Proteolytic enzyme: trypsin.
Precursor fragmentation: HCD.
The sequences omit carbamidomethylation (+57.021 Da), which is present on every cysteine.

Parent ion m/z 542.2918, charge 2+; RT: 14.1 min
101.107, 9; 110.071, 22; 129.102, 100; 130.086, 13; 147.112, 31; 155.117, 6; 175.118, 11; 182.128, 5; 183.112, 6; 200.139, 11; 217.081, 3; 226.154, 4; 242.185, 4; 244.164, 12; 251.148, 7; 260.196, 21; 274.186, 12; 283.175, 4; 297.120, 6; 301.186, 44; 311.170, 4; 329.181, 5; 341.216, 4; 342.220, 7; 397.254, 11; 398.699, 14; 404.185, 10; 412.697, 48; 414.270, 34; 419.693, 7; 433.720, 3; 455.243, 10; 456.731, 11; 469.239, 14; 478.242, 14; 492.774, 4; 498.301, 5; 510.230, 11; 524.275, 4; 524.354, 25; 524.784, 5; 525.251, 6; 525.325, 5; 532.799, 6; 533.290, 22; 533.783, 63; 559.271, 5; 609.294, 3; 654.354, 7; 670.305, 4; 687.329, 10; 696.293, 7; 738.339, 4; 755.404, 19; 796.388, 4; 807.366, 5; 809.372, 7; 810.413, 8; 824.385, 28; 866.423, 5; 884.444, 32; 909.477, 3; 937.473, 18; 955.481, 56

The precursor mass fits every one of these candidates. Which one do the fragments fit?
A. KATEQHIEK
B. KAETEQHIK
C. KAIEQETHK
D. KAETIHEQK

It is B, KAETEQHIK.

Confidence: 0.99
Fragment annotation: a1 at 101.11; immonium H at 110.07; y1-H2O at 129.10; y1-NH3 at 130.09; y1 at 147.11; b2-H2O at 182.13; b2-NH3 at 183.11; b2 at 200.14; y2-H2O at 242.19; int(HI) at 251.15; y2 at 260.20; a3 at 301.19; b3-H2O at 311.17; b3 at 329.18; y3 at 397.25; b7-NH3++ at 404.19; b7++ at 412.70; y7-H2O++ at 433.72; b8++ at 469.24; y8++ at 478.24; p-H2O++ at 533.29; p-NH3++ at 533.78; b5 at 559.27; y5 at 654.35; b6-NH3 at 670.31; b6 at 687.33; y6 at 755.40; a7 at 796.39; b7-NH3 at 807.37; b7 at 824.39; y7 at 884.44; a8 at 909.48; b8 at 937.47; y8 at 955.48